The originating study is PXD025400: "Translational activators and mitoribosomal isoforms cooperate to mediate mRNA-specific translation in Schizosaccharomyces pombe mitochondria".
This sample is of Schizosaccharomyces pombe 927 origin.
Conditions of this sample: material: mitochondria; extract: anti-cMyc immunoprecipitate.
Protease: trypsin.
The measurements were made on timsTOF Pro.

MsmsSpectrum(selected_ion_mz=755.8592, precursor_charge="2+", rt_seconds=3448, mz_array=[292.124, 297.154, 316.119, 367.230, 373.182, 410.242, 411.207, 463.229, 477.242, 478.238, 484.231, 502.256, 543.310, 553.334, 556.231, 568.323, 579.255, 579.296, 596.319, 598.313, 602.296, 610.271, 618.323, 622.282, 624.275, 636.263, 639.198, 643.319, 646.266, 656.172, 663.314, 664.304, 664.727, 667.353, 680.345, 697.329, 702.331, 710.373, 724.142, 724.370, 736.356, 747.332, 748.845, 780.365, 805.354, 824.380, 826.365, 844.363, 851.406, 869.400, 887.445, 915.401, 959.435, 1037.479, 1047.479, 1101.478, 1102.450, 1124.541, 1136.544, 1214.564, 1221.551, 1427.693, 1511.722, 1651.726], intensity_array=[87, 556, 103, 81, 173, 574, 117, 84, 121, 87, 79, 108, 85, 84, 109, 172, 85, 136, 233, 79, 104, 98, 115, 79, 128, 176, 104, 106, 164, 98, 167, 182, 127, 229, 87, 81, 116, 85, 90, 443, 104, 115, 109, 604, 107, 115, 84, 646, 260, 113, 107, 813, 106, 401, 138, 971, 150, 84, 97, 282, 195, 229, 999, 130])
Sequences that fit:
  PAQIWAGYM[Oxidation]SSAGR [99%]
Chemical formula: C66H99N19O20S; Monoisotopic mass: 1509.7034 Da; Error: +0.3 ppm; Intensity explained: 56%; Cleavages seen: 7 of 13; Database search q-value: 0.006; From protein: NADPH-dependent 1-acyldihydroxyacetone phosphate reductase (ayr1, Q09851); Taxon: Schizosaccharomyces pombe; Measured neutral mass: 1509.704 Da
Assignments: {"b_3": 297.154, "y_4-NH3": 373.182, "b_4": 410.242, "y_5": 477.242, "a_5": 568.323, "b_5-NH3": 579.296, "b_5": 596.319, "y_6": 624.275, "y_12-NH3^2": 663.314, "b_6": 667.353, "b_7": 724.370, "precursor-NH3^2": 747.332, "y_8-CH4SO": 780.365, "y_8-H2O": 826.365, "y_8": 844.363, "y_9-CH4SO": 851.406, "b_8": 887.445, "y_9": 915.401, "y_10-CH4SO": 1037.479, "y_10": 1101.478, "y_11": 1214.564}